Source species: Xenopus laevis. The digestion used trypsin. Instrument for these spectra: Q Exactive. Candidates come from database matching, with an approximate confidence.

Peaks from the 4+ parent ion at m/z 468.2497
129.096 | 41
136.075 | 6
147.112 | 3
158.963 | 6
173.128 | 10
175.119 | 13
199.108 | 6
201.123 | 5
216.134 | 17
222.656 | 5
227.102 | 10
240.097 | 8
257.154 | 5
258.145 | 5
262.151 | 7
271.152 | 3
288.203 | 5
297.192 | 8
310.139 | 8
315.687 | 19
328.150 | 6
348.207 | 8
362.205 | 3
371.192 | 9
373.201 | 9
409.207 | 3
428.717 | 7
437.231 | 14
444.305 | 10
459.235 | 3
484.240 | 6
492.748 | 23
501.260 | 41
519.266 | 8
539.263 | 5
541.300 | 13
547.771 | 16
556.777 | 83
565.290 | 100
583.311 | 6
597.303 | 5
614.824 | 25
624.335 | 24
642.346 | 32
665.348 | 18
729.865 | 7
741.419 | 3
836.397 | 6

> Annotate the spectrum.
y1+ +R	175.12
y2+ +I	288.20
y3+ +R	444.31
y3++	222.66
y5++ +AD	315.69
y6++ +D	373.20
y7++ +Q	437.23
y8++ +Q	501.26
y9++ +Q	565.29
y10++ +V	614.82
y11++ +T	665.35
y12++ +E	729.87
y13+++ +P	519.27
b2+ +SK	216.13
b5+ +VPE	541.30
b5++	271.15
b6+ +T	642.35
b7+ +V	741.42
y7-NH3++	428.72
y8-NH3++	492.75
y9-NH3++	556.78
b2-NH3+	199.11
b3-H2O+	297.19
b5-H2O++	262.15
b6-H2O+	624.34
b7-H2O++	362.21
internal TV-CO	173.13
internal TV	201.12
internal PE	227.10
internal PET-H2O	310.14
internal PET	328.15

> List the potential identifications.
SKVPETVQQQDADRIR - very strong

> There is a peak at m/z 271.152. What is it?
At m/z 271.152 the ion is b5++, which denotes the first 5 residues (SKVPE), charge 2+.

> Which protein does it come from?
Valine--tRNA ligase (vars1.S, Q5U5C2), residues 1208 to 1223 (shared; other genes: 1).

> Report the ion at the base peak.
m/z 565.290 is y9++: the last 9 residues (QQQDADRIR), charge 2+.

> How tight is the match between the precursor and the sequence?
Since the calculated m/z is 468.2499, the error works out to -0.4 ppm.